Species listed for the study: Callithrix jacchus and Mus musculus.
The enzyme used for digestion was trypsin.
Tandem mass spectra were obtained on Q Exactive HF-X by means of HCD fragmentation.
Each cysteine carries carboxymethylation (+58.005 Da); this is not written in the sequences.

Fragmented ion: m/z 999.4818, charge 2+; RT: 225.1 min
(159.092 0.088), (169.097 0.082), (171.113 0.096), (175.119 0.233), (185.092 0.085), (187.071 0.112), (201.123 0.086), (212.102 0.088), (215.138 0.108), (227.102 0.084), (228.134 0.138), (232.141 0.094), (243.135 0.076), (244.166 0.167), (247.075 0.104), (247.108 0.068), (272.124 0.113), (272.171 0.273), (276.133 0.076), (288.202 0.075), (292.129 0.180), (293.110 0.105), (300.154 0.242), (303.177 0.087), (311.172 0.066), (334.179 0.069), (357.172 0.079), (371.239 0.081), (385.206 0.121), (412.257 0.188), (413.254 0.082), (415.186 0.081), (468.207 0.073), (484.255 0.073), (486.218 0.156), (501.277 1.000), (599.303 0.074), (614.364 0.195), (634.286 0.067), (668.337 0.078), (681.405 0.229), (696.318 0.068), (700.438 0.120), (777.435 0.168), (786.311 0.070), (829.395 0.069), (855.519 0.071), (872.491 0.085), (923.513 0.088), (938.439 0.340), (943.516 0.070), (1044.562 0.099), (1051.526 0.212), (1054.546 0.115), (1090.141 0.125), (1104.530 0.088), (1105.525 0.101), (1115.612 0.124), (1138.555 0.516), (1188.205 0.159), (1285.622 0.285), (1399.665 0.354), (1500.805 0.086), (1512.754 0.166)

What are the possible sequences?
ADLGELNFSLCYLPTAGR (prob. 0.99)

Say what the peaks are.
{"171.113": "LG internal", "175.119": "y1", "187.071": "b2", "201.123": "SL internal", "215.138": "EL-CO internal", "228.134": "LN internal", "232.141": "y2", "243.135": "EL internal", "300.154": "b3", "303.177": "y3", "468.207": "b5-H2O", "484.255": "y5-NH3", "486.218": "b5", "501.277": "y5", "599.303": "b6", "614.364": "y6", "696.318": "b7-NH3", "938.439": "y8", "1051.526": "y9", "1138.555": "y10", "1285.622": "y11", "1399.665": "y12", "1512.754": "y13"}
Probably co-isolated: AAELIANSLATAGDGLIELR [z=2] - b3 272.124, y2 288.202, b4 385.206, y6 700.438, y9 943.516, y10 1044.562, y11 1115.612, y15 1500.805